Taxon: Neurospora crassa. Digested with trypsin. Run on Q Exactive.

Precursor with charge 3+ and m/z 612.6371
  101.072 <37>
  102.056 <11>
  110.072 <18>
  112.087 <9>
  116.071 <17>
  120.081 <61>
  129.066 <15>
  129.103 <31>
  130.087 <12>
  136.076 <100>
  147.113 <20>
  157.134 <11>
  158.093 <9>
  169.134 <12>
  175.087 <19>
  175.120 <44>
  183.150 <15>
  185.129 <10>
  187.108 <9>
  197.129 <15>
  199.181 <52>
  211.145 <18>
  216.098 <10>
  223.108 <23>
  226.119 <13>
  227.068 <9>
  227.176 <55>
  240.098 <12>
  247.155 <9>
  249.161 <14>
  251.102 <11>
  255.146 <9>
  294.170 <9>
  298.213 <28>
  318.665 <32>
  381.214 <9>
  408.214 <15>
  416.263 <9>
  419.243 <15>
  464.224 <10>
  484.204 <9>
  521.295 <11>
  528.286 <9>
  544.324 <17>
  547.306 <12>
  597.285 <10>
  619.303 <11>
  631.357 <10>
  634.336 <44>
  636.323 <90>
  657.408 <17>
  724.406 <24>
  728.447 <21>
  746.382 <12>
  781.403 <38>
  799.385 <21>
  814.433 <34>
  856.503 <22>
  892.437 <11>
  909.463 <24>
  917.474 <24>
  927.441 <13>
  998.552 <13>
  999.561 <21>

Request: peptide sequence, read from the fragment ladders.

Precursor m/z 612.6371 at 3+ works out to 1834.889 Da neutral mass.

The y series goes from the C-terminus, and its starting value is water plus a proton (19.018):
y1 175.120: +156.102 = R
y3 419.243: +244.123 = maybe F + P, or L/I + M; order not shown
y4 547.306: +128.063 = Q
y5 634.336: +87.030 = S
y6 781.403: +147.067 = F
y7 909.463: +128.060 = Q
Taking the last y ion from MH+ leaves 926.43 = an unassigned stretch

Beginning at a proton (1.007), read the b ions from the N-terminus:
b2 294.170: +293.163 = maybe H + R; order not shown
b3 408.214: +114.044 = N
b4 521.295: +113.081 = L/I
b5 636.323: +115.028 = D
b6 799.385: +163.062 = Y
b7 927.441: +128.056 = Q

These steps get as far as [293.163]NLDYQQFSQ[244.123]R, leaving the gaps open. Mass does not tell L from I, so L stands for either.

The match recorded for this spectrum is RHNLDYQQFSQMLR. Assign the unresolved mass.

293.163: RH, 293.160 by calculation
244.123: ML, 244.125 by calculation
The whole peptide comes to 1834.890 Da, against 1834.889 measured.

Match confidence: confident
Peak identities: immonium Q (101.072) | immonium H (110.072) | immonium R-NH3 (112.087) | immonium F (120.081) | immonium Y (136.076) | y1-NH3 (158.093) | y1 (175.120) | SQ internal (216.098) | b2 (294.170) | b5²⁺ (318.665) | b3 (408.214) | y3 (419.243) | b7²⁺ (464.224) | b4 (521.295) | y4 (547.306) | b5-NH3 (619.303) | y5 (634.336) | b5 (636.323) | y6 (781.403) | b6 (799.385) | y7-NH3 (892.437) | y7 (909.463) | b7 (927.441)